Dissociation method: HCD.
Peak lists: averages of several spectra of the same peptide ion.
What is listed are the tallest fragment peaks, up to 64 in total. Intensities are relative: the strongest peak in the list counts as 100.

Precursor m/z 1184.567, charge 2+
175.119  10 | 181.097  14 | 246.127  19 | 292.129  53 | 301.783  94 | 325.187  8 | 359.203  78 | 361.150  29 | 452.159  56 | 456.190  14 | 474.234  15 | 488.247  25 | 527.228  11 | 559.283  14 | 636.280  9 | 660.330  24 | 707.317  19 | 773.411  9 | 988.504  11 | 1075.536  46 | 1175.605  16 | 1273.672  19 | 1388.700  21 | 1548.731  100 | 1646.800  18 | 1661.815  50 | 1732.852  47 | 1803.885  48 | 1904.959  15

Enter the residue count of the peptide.
The peptide has 21 residues.

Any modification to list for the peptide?
Yes, as follows: carbamidomethylation on C3 and carbamidomethylation on C8.

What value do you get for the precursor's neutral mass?
2367.119 Da, which is the difference m/z − 1.00728 multiplied by 2.

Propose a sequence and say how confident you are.
YQC(cam)IAAIC(cam)DVVSNTLTAEPSR - almost certain

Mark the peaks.
175.119 y1+, 292.129 b2+, 359.203 y3+, 452.159 b3+, 488.247 y4+, 559.283 y5+, 636.280 b5+, 660.330 y6+, 707.317 b6+, 773.411 y7+, 988.504 y9+, 1075.536 y10+, 1273.672 y12+, 1388.700 y13+, 1548.731 y14+, 1661.815 y15+, 1732.852 y16+, 1803.885 y17+

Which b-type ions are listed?
b2, b3, b5 and b6.